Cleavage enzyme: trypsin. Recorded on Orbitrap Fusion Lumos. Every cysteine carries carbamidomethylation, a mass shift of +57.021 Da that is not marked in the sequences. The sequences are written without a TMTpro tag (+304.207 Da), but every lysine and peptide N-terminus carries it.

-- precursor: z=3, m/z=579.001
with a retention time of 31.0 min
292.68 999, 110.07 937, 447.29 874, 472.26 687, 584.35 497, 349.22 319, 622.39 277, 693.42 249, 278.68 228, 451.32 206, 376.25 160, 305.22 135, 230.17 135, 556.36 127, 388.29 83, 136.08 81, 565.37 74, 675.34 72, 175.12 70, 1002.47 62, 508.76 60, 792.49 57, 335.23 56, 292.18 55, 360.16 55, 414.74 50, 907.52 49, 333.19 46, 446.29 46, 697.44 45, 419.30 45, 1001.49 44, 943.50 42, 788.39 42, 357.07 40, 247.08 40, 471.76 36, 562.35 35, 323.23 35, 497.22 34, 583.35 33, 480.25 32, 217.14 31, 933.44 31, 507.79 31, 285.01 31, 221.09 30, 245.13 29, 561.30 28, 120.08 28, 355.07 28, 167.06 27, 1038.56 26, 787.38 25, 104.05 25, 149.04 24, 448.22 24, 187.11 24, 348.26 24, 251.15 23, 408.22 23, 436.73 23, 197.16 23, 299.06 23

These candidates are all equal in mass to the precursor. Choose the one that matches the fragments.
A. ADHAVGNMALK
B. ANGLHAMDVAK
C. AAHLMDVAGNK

C

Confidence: 0.99
Assignments: 104.05 (immonium M); 110.07 (immonium H); 217.14 (internal LM-CO); 245.13 (internal LM); 247.08 (internal MD); 251.15 (internal HL); 292.68 (b3^2+); 305.22 (intact tag); 348.26 (a1); 349.22 (b4^2+); 360.16 (internal LMD); 376.25 (b1); 414.74 (b5^2+); 419.30 (a2); 447.29 (b2); 451.32 (y1); 472.26 (b6^2+); 497.22 (internal HLMD); 556.36 (a3); 565.37 (y2); 584.35 (b3); 622.39 (y3); 693.42 (y4); 697.44 (b4); 792.49 (y5); 907.52 (y6); 943.50 (b6); 1038.56 (y7)